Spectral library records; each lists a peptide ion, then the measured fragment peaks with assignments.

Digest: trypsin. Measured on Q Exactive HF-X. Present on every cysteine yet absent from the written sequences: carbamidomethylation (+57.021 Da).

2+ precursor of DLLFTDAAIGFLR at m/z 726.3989
100.77 | 17
102.06 | 12
110.07 | 45
120.08 | 60 = imm(F)
126.36 | 11
129.10 | 26
136.08 | 38
159.11 | 19
167.08 | 12
167.09 | 20
175.12 | 22 = y1
187.11 | 11
199.18 | 16
201.12 | 57 = a2
204.13 | 12
229.12 | 100 = b2
233.16 | 21
239.11 | 13
240.13 | 13
303.43 | 29
334.15 | 27
342.20 | 25 = b3
492.29 | 22 = y4
587.26 | 17
676.41 | 19 = y6
684.33 | 12
747.45 | 47 = y7
769.36 | 15
822.08 | 12
826.38 | 13
827.38 | 13
831.44 | 24
844.42 | 17
845.39 | 12
862.48 | 33 = y8
901.45 | 14
919.49 | 13
963.52 | 63 = y9
1075.54 | 22
1110.59 | 62 = y10
P(correct): 0.99